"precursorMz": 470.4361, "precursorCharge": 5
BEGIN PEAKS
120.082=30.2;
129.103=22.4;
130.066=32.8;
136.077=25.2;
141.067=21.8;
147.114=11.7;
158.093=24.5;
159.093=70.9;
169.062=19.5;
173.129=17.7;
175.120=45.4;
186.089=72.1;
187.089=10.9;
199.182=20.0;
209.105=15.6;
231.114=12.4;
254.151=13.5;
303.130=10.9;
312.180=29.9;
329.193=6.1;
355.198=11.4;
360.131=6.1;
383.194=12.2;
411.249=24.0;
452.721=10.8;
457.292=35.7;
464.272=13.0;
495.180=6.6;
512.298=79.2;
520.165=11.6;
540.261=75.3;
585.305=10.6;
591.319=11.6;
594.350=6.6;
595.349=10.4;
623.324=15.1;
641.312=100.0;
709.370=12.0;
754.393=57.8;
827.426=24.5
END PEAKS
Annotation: 175.120: y(1) +R, 312.180: y(2) +H, 411.249: y(3) +V, 512.298: y(4) +T, 827.426: y(6) +WE, 186.089: b(2) +NA, 623.324: y(5)-H2O, 169.062: b(2)-NH3, 158.093: a(2), 209.105: int. AH, 136.077: imm Y, 159.093: imm W
ID: NAAHC[+57.0215]IEYAHLIQWETVHR
Conf.: 90%
Modified residues: carbamidomethylation on C5
Formula: C104H154N32O29S
Monoisotopic mass: 2347.1280 Da
Explained intensity: 43%
Bonds covered: 6 of 18
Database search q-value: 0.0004
Observed mass: 2347.144 Da
Residues whose order the peaks leave open: N1-A2, A3-Q13, W14-E15

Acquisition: Sampled organism(s): Arabidopsis thaliana. The protease here was trypsin. For these measurements the instrument was Q Exactive.